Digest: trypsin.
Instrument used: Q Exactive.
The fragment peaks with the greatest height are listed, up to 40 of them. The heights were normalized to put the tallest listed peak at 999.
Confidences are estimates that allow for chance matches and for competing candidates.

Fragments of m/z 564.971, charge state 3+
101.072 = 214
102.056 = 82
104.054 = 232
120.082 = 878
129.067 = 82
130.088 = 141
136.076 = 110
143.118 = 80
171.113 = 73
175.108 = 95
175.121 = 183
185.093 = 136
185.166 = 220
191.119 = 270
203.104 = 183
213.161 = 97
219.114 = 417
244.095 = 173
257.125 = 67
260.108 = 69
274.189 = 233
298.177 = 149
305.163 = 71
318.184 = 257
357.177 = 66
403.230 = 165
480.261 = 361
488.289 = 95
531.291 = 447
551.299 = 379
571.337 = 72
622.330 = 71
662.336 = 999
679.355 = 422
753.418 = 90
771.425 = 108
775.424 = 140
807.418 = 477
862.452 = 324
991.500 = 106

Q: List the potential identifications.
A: FAVLGLTESLMQEVR
Match probability: 99%
Not ruled out: n/a

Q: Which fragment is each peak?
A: 175.121 y1, 274.189 y2, 403.230 y3, 531.291 y4, 662.336 y5, 775.424 y6, 862.452 y7, 991.500 y8, 219.114 b2, 318.184 b3, 488.289 b5, 679.355 y12-H2O^2+, 191.119 a2, 143.118 AV-CO internal, 171.113 AV internal, 185.166 VL-CO internal, 213.161 VL internal, 260.108 MQ internal, 357.177 QEV internal, 101.072 Imm-Q, 102.056 Imm-E, 104.054 Imm-M, 120.082 Imm-F

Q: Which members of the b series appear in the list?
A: b2, b3 and b5.

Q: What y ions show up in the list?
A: y1, y2, y3, y4, y5, y6, y7 and y8.

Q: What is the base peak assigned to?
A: The peak at m/z 662.336 is the ion y5, which here means the last 5 residues (MQEVR), charge 1+.

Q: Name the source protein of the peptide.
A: Uncharacterized oxidoreductase YoxD (yoxD, P14802), residues 160 to 174.